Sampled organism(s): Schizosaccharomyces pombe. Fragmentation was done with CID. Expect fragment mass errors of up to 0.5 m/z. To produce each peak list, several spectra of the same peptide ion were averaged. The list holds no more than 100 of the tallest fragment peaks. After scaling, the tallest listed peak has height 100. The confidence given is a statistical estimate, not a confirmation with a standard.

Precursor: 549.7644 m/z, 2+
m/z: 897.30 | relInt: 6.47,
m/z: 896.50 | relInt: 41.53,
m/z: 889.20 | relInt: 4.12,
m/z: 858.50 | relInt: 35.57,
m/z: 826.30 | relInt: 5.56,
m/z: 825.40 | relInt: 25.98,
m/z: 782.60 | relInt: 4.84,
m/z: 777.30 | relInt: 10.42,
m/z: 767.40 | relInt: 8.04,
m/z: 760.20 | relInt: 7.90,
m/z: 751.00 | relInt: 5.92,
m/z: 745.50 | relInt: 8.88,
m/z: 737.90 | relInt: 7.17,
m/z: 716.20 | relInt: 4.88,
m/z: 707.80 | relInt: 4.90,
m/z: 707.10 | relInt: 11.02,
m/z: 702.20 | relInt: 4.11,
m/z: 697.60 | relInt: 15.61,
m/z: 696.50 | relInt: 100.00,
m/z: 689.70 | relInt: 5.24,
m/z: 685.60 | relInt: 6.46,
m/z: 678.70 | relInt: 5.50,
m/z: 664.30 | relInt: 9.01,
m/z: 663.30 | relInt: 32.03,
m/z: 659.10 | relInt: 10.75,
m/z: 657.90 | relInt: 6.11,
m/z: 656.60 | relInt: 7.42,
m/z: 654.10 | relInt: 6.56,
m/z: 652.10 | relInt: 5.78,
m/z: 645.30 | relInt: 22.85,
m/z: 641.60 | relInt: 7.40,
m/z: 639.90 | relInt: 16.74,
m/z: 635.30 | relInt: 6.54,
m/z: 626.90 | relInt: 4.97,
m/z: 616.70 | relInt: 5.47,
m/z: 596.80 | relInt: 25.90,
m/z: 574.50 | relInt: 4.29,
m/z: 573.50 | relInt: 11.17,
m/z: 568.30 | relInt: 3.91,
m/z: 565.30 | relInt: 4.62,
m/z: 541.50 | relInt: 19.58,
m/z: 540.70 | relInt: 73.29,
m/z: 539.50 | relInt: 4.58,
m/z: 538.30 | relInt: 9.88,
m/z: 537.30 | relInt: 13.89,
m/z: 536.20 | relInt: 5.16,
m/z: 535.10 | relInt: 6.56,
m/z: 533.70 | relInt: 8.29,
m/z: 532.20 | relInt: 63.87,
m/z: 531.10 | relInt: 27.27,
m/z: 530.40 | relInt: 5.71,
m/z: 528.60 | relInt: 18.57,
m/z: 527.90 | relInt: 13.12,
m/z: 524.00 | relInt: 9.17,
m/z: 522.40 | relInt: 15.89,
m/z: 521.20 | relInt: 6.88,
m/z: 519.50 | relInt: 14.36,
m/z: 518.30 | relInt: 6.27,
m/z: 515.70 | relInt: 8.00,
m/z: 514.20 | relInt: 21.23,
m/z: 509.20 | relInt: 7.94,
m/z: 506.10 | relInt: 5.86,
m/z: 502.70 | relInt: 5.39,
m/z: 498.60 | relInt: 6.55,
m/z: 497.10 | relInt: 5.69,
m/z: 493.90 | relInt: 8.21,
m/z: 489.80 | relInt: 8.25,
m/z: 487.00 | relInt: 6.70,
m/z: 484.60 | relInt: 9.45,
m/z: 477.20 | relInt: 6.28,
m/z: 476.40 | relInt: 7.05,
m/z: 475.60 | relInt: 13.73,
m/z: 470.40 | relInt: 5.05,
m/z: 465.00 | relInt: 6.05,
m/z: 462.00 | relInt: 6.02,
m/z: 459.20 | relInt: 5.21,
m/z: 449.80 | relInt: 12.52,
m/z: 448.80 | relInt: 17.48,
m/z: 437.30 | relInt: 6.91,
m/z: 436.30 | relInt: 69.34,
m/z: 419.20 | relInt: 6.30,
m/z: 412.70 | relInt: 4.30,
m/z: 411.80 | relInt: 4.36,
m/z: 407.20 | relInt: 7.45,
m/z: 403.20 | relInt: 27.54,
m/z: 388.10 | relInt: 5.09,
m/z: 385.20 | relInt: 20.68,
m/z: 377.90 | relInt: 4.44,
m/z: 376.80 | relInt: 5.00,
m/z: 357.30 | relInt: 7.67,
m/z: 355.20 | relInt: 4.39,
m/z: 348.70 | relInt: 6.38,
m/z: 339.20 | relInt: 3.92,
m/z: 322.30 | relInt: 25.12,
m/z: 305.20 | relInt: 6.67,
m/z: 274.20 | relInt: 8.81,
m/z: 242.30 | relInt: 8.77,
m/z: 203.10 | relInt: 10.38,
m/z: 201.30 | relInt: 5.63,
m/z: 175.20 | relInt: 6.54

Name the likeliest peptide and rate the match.
* SDAEFLNFR - confident

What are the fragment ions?
b2 203.10, b3 274.20, y2-NH3 305.20, y2 322.30, b4-H2O 385.20, b4 403.20, y3 436.30, y3 iso1 437.30, y7²⁺ 448.80, b5-H2O 532.20, precursor-H2O²⁺ 540.70, b6-H2O 645.30, b6 663.30, b6 iso1 664.30, y5 696.50, y5 iso1 697.60, b7 777.30, y6 825.40, y6 iso1 826.30, y7 896.50

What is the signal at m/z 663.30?
The ion b6 accounts for m/z 663.30: the first 6 residues (SDAEFL), charge 1+.